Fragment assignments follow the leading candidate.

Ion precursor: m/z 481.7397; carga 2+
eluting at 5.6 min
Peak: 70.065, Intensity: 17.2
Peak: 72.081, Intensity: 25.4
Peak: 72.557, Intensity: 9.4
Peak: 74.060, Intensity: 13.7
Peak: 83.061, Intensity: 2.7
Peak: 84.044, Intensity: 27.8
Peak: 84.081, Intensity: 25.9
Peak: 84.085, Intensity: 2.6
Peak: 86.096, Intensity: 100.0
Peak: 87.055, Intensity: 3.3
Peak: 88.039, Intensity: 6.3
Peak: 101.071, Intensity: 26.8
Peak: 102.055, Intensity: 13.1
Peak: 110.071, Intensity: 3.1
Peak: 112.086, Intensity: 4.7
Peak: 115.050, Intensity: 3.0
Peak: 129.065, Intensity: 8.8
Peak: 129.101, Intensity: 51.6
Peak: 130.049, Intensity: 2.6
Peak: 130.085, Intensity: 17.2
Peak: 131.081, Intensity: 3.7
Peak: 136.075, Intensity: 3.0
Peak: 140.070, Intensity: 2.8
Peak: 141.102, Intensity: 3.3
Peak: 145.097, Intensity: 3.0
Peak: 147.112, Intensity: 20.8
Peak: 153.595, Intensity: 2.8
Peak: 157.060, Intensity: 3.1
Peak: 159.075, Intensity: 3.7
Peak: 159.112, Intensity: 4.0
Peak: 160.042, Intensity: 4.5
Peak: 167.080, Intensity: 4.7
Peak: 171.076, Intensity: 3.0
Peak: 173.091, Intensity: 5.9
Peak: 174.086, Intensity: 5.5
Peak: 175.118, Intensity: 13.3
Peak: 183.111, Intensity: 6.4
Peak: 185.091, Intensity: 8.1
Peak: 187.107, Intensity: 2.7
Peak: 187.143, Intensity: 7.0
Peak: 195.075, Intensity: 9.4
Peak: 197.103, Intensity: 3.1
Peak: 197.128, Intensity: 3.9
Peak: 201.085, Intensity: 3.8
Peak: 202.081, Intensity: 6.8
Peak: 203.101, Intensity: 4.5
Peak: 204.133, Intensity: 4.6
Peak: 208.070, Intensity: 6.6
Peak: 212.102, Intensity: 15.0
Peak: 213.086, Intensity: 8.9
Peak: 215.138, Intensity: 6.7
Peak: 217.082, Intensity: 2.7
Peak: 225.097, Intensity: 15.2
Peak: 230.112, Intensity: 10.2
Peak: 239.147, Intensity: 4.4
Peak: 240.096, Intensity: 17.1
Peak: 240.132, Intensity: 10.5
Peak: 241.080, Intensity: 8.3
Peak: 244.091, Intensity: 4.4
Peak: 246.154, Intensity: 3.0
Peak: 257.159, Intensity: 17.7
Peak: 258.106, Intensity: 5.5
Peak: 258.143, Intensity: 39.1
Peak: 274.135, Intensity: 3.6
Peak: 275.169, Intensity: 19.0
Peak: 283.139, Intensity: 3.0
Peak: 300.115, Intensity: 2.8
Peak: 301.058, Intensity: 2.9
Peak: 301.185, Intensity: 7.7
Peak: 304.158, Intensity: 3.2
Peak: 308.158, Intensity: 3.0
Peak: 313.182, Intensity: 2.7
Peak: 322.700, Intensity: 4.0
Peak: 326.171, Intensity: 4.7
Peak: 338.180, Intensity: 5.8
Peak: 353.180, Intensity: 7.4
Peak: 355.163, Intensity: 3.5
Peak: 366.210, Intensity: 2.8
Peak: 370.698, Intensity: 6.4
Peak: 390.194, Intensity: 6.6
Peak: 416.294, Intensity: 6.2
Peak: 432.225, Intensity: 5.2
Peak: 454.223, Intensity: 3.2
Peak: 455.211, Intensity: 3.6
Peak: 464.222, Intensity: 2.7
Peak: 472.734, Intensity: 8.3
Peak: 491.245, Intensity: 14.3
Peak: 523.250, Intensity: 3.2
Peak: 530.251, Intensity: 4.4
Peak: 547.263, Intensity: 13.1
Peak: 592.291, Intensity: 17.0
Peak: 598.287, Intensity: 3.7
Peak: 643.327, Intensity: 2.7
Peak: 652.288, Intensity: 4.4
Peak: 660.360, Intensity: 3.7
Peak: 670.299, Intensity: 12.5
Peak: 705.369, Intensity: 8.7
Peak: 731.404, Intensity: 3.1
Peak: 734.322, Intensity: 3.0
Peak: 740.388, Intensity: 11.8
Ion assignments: y_1 +K at 147.112; y_2 +Q at 275.169; y_3 +D at 390.194; y_4 +T at 491.245; y_5 +T at 592.291; y_6 +L at 705.369; b_2 +QE at 258.106; y_1-H2O at 129.101; y_1-NH3 at 130.085; y_2-H2O at 257.159; y_2-NH3 at 258.143; b_2-H2O at 240.096; b_2-NH3 at 241.080; b_3-H2O at 353.180; b_4-H2O at 454.223; b_4-NH3 at 455.211; b_6-H2O at 670.299; a_1 at 101.071; a_2 at 230.112; parent-H2O++ at 472.734; imm T at 74.060; imm E-H2O at 84.044; imm K-NH3 at 84.081; imm L/I at 86.096; imm D at 88.039; imm E at 102.055
Rank 1: QELTTDQK
Match probability: 99%
Modifications: none
Molecular formula: C39H67N11O17
Matched intensity: 55%
Backbone bonds with an ion: 6 of 7
Protein match: DNA topoisomerase 1 (topA, A0A0K2G8P4)
Residues: 659-666
Protein's organism: Nitrospira moscoviensis
Measured neutral mass: 961.465 Da
Residues whose order the peaks leave open: Q1-E2

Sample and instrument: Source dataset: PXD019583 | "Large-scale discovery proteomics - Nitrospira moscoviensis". The sample is from Nitrospira moscoviensis. The sample: run type: fraction series; strain: M-1; genome: NZ_CP011801.1; material: cells; medium: NOB mineral salts medium with nitrite; setting: membrane bioreactor, steady state; extract: soluble protein fraction, high pH reversed-phase fractionated; fraction: high pH fraction 1. Digestion: trypsin. The data come from Q Exactive.